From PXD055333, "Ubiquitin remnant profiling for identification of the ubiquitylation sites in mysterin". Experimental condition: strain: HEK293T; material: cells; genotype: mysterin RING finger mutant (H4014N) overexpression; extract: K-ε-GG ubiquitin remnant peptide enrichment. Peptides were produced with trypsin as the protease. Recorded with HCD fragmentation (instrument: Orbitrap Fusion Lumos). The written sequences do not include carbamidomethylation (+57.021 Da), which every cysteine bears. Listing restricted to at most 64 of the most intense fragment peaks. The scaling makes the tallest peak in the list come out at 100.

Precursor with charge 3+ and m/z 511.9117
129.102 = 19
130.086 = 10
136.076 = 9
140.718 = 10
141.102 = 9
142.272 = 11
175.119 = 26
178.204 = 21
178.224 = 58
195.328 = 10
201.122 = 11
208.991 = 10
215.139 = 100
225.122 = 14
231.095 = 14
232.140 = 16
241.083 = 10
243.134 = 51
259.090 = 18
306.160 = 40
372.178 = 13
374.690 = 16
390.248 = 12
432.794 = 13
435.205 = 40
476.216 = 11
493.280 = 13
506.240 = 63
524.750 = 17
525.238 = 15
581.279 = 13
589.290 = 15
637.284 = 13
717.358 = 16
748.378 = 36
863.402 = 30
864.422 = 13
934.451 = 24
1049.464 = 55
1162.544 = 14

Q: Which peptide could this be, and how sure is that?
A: LEELDADK[GG]AEMR
Confidence: 99%
Not ruled out: nothing close

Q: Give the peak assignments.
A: 215.14 = a2, 506.24 = y4, 1049.46 = y8, 243.13 = b2, 306.16 = y2, 435.21 = y3, 748.38 = y5, 863.40 = y6, 175.12 = y1, 934.45 = y7, 259.09 = int(EE), 374.69 = y5 2+, 525.24 = y8 2+, 225.12 = b2-H2O, 1162.54 = y9, 372.18 = b3, 241.08 = int(EE-H2O)

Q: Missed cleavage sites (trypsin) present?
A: None present.

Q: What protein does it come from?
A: ATP-binding cassette sub-family F member 2 (ABCF2, Q9UG63), residues 196 to 207.